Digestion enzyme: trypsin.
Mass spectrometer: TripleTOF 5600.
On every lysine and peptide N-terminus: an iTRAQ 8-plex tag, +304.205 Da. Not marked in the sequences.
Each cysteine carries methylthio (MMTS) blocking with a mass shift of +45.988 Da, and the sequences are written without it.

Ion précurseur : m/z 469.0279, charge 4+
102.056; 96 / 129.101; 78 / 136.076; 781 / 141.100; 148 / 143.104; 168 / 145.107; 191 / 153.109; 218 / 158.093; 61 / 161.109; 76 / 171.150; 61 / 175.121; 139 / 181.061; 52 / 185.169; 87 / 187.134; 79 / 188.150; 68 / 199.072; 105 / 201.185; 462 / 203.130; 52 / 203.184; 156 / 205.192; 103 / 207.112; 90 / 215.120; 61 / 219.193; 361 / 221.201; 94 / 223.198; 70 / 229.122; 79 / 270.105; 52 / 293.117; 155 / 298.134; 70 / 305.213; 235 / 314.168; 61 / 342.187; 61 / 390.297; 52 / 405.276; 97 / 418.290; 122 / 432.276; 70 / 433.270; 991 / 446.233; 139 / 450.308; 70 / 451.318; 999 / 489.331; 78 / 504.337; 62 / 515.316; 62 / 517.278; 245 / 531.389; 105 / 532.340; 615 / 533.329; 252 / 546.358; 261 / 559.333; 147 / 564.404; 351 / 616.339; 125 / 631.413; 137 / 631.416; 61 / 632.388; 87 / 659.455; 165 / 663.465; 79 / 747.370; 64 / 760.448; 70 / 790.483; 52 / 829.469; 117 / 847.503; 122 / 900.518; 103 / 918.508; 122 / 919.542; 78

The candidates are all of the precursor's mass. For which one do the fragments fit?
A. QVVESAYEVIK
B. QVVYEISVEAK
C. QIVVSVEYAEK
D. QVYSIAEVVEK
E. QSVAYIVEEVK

QVVESAYEVIK, listed as A.

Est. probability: 99%
Explained peaks: 451.318 -> y1, 433.270 -> b1, 136.076 -> imm(Y), 532.340 -> b2, 564.404 -> y2, 305.213 -> intact tag, 631.413 -> b3, 918.508 -> b6, 829.469 -> b5-H2O, 900.518 -> b6-H2O, 405.276 -> a1, 102.056 -> imm(E), 663.465 -> y3, 760.448 -> b4, 515.316 -> b2-NH3, 504.337 -> a2